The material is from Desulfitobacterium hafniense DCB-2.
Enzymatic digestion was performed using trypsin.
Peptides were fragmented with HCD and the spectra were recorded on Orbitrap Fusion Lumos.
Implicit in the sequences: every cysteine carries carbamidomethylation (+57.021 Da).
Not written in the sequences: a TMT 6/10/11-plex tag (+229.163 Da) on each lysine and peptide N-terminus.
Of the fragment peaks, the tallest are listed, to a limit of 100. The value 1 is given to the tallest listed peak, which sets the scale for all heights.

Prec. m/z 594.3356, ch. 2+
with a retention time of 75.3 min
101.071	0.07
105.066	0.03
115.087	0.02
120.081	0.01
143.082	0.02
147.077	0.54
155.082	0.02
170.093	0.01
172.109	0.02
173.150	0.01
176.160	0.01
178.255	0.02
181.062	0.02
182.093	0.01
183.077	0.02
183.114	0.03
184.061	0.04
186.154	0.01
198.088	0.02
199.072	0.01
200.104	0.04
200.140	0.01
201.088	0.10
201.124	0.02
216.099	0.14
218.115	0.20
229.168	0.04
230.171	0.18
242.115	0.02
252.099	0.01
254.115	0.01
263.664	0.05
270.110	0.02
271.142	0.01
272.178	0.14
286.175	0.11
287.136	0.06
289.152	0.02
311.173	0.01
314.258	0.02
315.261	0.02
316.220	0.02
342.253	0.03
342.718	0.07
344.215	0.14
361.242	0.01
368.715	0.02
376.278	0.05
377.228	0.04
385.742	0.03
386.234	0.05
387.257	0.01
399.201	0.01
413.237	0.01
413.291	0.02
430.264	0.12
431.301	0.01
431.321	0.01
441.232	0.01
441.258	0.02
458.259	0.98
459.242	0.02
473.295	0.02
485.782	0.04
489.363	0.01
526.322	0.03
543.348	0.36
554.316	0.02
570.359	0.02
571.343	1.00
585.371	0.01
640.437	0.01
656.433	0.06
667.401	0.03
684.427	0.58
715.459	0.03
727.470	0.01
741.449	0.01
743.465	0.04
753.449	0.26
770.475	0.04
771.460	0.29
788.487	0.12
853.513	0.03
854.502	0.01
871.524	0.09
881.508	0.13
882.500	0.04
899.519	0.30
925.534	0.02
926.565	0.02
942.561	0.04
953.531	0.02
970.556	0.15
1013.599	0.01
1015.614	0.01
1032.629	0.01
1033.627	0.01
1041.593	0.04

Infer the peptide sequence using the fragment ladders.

The precursor ion at m/z 594.3356 carries charge 2+, so its neutral mass is 1186.657 Da.

The y series goes from the C-terminus, and its starting value is water plus a proton (19.018):
y1 147.077: +128.059 = Q
y2 218.115: +71.038 = A
y3 289.152: +71.037 = A
Difference between MH+ and the last y ion: 898.51 = a stretch of undetermined residues

b ions, from the N-terminus, starting at a proton (1.007):
b1 344.215: +343.208 = N with the terminal +229.16
b2 458.259: +114.044 = N
b3 571.343: +113.084 = L/I
b4 684.427: +113.084 = L/I
b5 771.460: +87.033 = S
b6 899.519: +128.059 = Q
b7 970.556: +71.037 = A
b8 1041.593: +71.037 = A
Gap from the last b ion to MH+ - H2O: 128.06 = Q

Matched to NNILSQAAQ, 1186.651 Da calc. These steps cannot tell L from I.

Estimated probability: 99%
Assigned peaks:
101.07 → imm. Q
115.09 → AA-CO internal
143.08 → AA internal
147.08 → y(1)
183.11 → LS-H2O internal
198.09 → SQ-H2O internal
200.10 → y(2)-H2O
201.09 → y(2)-NH3
201.12 → LS internal
216.10 → SQ internal
218.12 → y(2)
230.17 → whole tag
271.14 → y(3)-H2O
287.14 → SQA internal
289.15 → y(3)
316.22 → a(1)
344.22 → b(1)
399.20 → y(4)-H2O
430.26 → a(2)
441.23 → b(2)-NH3
458.26 → b(2)
543.35 → a(3)
554.32 → b(3)-NH3
571.34 → b(3)
656.43 → a(4)
667.40 → b(4)-NH3
684.43 → b(4)
743.47 → a(5)
753.45 → b(5)-H2O
771.46 → b(5)
871.52 → a(6)
881.51 → b(6)-H2O
882.50 → b(6)-NH3
899.52 → b(6)
942.56 → a(7)
953.53 → b(7)-NH3
970.56 → b(7)
1013.60 → a(8)
1041.59 → b(8)